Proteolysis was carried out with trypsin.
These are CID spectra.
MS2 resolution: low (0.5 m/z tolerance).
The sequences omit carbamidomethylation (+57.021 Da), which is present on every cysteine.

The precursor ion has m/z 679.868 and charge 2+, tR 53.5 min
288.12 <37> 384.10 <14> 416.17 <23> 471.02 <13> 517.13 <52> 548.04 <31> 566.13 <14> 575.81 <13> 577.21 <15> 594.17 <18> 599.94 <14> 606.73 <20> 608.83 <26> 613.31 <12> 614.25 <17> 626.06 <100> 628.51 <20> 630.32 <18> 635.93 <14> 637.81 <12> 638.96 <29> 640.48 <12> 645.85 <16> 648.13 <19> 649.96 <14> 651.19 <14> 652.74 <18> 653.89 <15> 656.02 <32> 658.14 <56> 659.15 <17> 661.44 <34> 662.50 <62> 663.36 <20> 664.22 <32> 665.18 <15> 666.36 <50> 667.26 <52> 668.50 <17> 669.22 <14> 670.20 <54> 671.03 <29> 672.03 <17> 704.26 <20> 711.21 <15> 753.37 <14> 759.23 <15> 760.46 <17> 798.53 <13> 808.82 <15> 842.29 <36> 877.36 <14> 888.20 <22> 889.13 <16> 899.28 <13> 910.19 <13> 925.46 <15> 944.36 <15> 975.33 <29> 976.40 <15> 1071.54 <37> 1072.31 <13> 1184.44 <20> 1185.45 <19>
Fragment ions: 517.13 (y(4)); 288.12 (y(2)); 1071.54 (b(10)); 842.29 (b(8)); 975.33 (y(8)); 608.83 (y(10) 2+); 416.17 (y(3)); 888.20 (y(7)); 1184.44 (b(11)); 1185.45 (b(11) isotope); 630.32 (y(5)); 889.13 (y(7) isotope); 759.23 (y(6)); 711.21 (b(7)-H2O); 976.40 (y(8) isotope); 384.10 (b(4)); 471.02 (b(5))
Interpretation: AAQLSEELTQLR
Confidence: almost certain
Modified residues: none | Calculated mass: 1357.7201 Da | Share of listed intensity explained: 27%